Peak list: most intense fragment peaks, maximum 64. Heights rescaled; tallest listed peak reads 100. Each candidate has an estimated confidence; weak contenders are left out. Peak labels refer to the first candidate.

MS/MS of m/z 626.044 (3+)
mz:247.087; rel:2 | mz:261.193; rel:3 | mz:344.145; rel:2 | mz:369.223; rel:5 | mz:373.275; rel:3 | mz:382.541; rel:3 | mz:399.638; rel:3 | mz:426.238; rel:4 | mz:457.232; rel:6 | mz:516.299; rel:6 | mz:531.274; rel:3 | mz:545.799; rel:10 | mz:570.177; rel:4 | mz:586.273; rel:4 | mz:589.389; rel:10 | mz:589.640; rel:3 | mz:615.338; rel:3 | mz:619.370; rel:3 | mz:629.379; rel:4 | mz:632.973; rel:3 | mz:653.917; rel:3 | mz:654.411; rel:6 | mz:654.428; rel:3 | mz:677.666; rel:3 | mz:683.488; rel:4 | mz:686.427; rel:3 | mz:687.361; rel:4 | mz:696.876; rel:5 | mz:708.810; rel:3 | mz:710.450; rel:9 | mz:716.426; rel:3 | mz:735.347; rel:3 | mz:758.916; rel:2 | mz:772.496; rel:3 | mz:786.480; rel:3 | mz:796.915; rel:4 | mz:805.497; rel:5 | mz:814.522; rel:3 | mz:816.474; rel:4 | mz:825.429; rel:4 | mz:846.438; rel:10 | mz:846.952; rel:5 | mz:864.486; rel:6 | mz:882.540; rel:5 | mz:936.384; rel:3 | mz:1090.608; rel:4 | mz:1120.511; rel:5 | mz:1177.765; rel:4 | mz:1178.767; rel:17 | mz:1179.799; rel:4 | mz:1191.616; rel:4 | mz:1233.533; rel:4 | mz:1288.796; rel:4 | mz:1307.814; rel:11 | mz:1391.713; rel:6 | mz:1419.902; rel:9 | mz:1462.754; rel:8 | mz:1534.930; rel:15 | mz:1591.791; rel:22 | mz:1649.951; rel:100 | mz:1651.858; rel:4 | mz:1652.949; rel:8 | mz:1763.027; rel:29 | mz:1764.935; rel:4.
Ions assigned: {"internal IDD": 344.15, "y3+": 373.28, "b4+": 457.23, "y10++": 589.39, "y11++": 653.92, "y12++": 710.45, "y14-H2O++": 816.47, "y10+": 1177.77, "y11-H2O+": 1288.80, "y12+": 1419.90, "y13+": 1534.93, "y14+": 1649.95, "y15+": 1763.03}
Peptide candidates:
1. IIDDLEPELRLPVLIK [high]
Mods: none; Elemental formula: C87H150N20O25; Intensity explained: 44%; Order taken from the database: P7-V13, L14-K16

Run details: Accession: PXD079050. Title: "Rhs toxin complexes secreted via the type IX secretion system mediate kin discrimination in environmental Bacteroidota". Biological source: Chryseobacterium nematophagum. Sample conditions: material: culture supernatant (secreted proteins); time: overnight culture; extract: TCA precipitation. Proteins were subjected to digestion with trypsin. MS instrument: timsTOF HT.